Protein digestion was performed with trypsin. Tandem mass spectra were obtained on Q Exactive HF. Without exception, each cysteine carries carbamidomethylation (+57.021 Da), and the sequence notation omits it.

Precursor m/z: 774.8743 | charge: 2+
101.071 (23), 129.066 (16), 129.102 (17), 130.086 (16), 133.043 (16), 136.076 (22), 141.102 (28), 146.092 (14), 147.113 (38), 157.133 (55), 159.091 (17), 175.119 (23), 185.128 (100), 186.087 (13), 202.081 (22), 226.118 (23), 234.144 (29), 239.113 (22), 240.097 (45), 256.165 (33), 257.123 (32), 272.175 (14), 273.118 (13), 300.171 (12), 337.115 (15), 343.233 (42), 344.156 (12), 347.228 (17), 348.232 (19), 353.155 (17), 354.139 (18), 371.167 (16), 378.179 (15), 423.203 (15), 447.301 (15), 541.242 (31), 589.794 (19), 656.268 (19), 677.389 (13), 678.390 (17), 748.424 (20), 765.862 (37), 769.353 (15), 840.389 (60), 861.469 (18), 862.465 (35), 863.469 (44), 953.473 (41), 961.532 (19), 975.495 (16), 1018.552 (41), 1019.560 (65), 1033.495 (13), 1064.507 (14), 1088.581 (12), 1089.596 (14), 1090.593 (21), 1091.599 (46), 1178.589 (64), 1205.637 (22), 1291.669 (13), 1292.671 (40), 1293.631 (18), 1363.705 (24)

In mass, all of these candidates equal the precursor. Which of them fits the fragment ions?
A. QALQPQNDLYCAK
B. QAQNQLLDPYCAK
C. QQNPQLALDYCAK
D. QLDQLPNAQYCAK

C - QQNPQLALDYCAK. How many b and y ions match? 4 for A, 3 for B, 11 for C and 4 for D.

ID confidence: near certain, 99%
Assignments:
1178.589 → y10
840.389 → y7
240.097 → b2-NH3
953.473 → y8
147.113 → y1
257.123 → b2
541.242 → y4
101.071 → a1
136.076 → immonium Y
239.113 → b2-H2O
656.268 → y5
589.794 → y10(2+)
354.139 → b3-NH3
129.102 → y1-H2O
353.155 → b3-H2O
371.167 → b3
133.043 → immonium C(cam)
130.086 → y1-NH3
769.353 → y6
378.179 → y3
1064.507 → y9-NH3